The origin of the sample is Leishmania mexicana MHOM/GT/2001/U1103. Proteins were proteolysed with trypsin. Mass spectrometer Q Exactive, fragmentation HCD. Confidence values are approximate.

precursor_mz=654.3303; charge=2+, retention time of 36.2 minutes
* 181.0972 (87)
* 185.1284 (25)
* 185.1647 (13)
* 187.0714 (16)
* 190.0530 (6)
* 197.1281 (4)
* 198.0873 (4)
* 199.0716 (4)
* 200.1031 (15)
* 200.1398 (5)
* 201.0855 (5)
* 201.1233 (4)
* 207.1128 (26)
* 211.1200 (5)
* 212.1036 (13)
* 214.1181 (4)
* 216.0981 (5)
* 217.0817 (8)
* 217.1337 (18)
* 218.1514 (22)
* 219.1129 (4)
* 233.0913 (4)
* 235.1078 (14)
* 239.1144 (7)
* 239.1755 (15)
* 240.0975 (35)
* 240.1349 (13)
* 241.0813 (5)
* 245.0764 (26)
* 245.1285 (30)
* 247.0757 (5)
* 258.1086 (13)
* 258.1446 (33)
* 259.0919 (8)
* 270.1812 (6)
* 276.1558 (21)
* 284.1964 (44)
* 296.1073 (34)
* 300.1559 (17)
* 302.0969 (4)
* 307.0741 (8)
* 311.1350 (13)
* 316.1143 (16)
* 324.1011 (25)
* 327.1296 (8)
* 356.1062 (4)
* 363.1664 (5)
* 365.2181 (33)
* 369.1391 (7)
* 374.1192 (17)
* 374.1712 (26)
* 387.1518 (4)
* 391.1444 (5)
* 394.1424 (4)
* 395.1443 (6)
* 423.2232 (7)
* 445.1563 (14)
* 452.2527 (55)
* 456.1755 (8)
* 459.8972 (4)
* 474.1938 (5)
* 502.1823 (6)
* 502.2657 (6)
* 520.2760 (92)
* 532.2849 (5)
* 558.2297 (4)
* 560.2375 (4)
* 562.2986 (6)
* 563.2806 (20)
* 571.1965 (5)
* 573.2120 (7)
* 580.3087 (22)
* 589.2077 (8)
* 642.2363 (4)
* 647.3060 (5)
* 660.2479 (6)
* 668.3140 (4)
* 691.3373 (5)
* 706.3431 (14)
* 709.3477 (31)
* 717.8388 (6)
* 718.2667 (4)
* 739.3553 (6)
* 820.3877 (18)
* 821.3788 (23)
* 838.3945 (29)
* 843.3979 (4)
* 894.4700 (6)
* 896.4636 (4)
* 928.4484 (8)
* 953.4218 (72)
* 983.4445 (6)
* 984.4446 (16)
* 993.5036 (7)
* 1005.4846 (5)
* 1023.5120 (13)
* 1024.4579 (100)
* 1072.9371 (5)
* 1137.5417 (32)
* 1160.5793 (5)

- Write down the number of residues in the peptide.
  It contains 12 residues.

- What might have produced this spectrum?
  AVLADEEQSFAK
Reliability: 0.99

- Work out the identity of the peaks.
  y9 (1024.46), y8 (953.42), y4 (452.25), b3 (284.20), y3 (365.22), y10 (1137.54), y6 (709.35), y7 (838.39), y2 (218.15), y5 (580.31), y5-NH3 (563.28), y7-H2O (820.39), internal LAD (300.16), internal DEE (374.12), internal ADE (316.11), internal ADEE (445.16), internal EEQ-H2O (369.14), y5-H2O (562.30), y2-H2O (200.14), internal QSF (363.17), y6-H2O (691.34), y2-NH3 (201.12), internal EEQ (387.15), internal DEE-H2O (356.11)
Likely also present: YC[+57.0215]YNGEPFEK/2 at m/z 653.78, with y2 (276.16), b2 (324.10), y3 (423.22), y4 (520.28), y6 (706.34), y8 (983.44)